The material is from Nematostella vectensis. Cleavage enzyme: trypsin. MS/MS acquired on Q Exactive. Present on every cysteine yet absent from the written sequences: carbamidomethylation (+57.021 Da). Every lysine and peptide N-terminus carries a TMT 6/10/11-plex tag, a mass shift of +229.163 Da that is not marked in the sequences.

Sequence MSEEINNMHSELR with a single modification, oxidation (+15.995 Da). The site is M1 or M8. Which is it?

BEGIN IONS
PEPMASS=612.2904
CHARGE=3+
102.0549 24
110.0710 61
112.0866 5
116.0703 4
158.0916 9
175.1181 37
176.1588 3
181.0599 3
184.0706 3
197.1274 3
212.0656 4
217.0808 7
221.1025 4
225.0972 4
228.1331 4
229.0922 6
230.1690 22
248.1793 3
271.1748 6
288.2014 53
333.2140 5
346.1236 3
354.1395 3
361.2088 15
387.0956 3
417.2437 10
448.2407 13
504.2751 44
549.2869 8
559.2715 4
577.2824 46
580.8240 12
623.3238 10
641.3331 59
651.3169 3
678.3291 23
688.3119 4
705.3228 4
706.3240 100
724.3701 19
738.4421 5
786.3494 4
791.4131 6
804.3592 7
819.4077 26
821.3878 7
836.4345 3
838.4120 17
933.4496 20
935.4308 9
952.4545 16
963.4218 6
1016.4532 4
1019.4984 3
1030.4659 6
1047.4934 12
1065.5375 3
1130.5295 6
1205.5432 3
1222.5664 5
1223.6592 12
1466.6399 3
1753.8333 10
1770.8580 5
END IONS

ion(s): b3 at 577.2824, b4 at 706.3240 and b5 at 819.4077 | fits: M8 | does not fit: M1. Result: site M8, MSEEINNM[Oxidation]HSELR.

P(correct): 99%
Peak labels: 706.3240 [b4], 110.0710 [H immonium], 641.3331 [y5], 288.2014 [y2], 577.2824 [b3], 504.2751 [y4], 175.1181 [y1], 819.4077 [b5], 102.0549 [E immonium], 678.3291 [a4], 230.1690 [intact tag], 933.4496 [b6], 724.3701 [y6-CH4SO], 838.4120 [y7-CH4SO], 952.4545 [y8-CH4SO], 361.2088 [b1], 448.2407 [b2], 1047.4934 [b7], 623.3238 [y5-H2O], 417.2437 [y3], 158.0916 [y1-NH3], 549.2869 [a3], 217.0808 [internal-SE], 1030.4659 [b7-NH3], 271.1748 [y2-NH3], 791.4131 [a5], 229.0922 [internal-NN], 1130.5295 [b8-CH4SO], 112.0866 [R-NH3 immonium], 333.2140 [a1], 225.0972 [internal-HS], 228.1331 [internal-IN], 559.2715 [b3-H2O], 688.3119 [b4-H2O], 1016.4532 [y8], 1065.5375 [y9-CH4SO], 346.1236 [internal-SEE], 1019.4984 [a7], 354.1395 [internal-HSE]